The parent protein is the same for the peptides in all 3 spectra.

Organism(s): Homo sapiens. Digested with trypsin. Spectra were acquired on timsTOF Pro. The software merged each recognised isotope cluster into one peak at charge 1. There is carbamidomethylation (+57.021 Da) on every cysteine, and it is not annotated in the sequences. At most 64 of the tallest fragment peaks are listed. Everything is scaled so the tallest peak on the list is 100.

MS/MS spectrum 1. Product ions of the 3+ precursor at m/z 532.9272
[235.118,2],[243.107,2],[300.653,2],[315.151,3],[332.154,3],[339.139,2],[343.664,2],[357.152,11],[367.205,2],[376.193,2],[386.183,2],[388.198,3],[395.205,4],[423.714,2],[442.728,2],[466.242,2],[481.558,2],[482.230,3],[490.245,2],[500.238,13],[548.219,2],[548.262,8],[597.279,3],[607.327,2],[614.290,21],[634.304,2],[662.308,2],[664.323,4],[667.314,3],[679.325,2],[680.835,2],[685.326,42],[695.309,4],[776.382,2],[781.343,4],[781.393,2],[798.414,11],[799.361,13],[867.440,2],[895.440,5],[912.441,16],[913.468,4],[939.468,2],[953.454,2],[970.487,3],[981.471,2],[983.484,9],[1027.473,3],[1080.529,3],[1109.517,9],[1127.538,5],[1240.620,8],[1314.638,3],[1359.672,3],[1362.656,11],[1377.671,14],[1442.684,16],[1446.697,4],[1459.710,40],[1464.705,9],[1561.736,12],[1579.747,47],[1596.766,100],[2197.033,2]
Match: HPGAHQGNLASGLHSN (near certain, 99%)
Peak annotations:
y3 357.152
y6 614.290
y8 798.414
y14 1362.656
y15 1459.710
b2 235.118
b5 500.238
b8 799.361
b9 912.441
b10 983.484
b12 1127.538
b13 1240.620
b14 1377.671
b15 1464.705
y3-H2O 339.139
y8-NH3 781.393
y15-NH3 1442.684
b5-H2O 482.230
b7-H2O 667.314
b8-H2O 781.343
b12-H2O 1109.517
b14-H2O 1359.672
b14-NH3^2 680.835
b15-H2O 1446.697
p 1596.766
int(SGLH) 395.205
int(PGAHQG) 548.262

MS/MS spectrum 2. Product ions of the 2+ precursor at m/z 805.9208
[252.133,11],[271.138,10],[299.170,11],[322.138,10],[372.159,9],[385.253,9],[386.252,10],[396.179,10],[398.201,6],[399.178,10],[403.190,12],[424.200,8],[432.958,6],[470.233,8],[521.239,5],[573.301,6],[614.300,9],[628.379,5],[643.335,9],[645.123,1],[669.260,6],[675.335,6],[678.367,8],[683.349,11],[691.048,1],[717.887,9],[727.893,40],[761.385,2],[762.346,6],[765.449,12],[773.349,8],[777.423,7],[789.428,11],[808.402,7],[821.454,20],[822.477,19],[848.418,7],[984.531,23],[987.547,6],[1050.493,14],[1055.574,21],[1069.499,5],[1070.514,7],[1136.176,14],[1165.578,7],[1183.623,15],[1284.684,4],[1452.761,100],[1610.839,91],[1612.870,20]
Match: SAPATQAYGHEIPLR (near certain, 99%)
Peak annotations:
y3 385.253
y7 821.454
y8 984.531
y9 1055.574
y10 1183.623
y11 1284.684
y12^2 678.367
y13 1452.761
y13-H2O^2 717.887
b8-NH3 773.349
p 1610.839

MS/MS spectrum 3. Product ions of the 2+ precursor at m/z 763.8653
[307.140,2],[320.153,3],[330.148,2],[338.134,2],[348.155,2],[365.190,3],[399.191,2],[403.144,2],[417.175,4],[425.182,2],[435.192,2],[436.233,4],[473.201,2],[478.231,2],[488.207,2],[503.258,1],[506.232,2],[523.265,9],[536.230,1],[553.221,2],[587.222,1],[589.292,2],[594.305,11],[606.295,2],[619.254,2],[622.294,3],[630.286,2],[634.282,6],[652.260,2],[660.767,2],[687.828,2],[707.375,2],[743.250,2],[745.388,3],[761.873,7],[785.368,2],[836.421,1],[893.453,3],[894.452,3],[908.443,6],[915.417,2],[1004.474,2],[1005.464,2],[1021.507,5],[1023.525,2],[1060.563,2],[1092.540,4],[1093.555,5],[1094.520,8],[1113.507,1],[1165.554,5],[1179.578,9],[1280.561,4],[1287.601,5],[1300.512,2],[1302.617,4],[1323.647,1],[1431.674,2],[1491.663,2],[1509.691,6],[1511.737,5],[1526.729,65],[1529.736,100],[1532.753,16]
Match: PSYSAQEGLAGYQR (near certain, 99%)
Peak annotations:
y4 523.265
y5 594.305
y6 707.375
y8 893.453
y9 1021.507
y10 1092.540
y11 1179.578
b3 348.155
b4 435.192
b5 506.232
b6 634.282
b10 1004.474
b3-H2O 330.148
b4-H2O 417.175
b5-H2O 488.207
b9-H2O 915.417
a5 478.231
p 1526.729
y8 isotope 894.452

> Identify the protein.
Tensin-1 (TNS1, Q9HBL0).